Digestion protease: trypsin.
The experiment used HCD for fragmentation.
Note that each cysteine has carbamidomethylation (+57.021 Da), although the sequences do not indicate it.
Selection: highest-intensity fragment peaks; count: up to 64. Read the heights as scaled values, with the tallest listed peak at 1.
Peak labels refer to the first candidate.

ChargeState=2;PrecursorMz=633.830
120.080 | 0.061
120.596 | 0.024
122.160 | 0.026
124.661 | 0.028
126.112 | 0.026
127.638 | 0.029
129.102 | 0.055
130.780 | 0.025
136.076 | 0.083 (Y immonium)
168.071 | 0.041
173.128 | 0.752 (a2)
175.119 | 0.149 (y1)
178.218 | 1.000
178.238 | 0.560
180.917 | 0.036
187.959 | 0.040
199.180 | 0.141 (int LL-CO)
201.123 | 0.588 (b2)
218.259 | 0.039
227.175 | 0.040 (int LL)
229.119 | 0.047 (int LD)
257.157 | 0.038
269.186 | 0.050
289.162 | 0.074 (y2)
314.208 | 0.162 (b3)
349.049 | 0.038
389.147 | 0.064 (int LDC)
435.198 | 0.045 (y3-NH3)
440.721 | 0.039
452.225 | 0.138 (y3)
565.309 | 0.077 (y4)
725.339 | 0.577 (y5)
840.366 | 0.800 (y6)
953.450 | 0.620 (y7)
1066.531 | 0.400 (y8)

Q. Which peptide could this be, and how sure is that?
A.
  SLLLDCLYNR (very strong)

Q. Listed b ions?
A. b2 and b3.

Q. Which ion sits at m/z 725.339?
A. m/z 725.339 is identified as y5, representing the last 5 residues (CLYNR), charge 1+.

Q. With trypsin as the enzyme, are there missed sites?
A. Zero missed sites.

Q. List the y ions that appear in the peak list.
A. y1, y2, y3, y4, y5, y6, y7 and y8.